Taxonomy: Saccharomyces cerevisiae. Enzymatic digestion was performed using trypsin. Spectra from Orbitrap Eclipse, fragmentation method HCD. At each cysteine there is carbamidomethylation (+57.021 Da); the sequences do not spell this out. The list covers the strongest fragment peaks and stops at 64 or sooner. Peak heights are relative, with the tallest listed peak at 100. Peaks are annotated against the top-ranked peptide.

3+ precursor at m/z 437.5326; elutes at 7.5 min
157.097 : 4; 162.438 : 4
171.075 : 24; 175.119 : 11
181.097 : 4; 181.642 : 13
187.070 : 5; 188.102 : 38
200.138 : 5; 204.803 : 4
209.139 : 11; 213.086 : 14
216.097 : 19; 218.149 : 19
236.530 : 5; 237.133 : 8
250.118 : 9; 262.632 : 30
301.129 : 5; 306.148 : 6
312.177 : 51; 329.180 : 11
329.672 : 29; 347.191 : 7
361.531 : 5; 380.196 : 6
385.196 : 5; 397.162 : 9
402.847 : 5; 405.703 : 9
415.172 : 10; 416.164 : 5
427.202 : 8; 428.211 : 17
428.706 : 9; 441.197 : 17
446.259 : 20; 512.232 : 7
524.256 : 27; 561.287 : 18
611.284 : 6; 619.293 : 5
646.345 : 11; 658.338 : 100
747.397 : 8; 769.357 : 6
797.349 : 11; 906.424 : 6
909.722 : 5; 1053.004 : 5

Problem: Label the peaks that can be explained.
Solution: y1 (175.12) | a2 (250.12) | y4++ (262.63) | y5++ (306.15) | y2 (312.18) | b3-H2O (397.16) | b3 (415.17) | y3 (427.20) | y4 (524.26) | y5 (611.28) | y7 (797.35)

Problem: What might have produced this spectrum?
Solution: NYHVGESPDHR
Posterior probability: 0.99

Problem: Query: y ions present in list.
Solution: y1, y2, y3, y4, y5 and y7.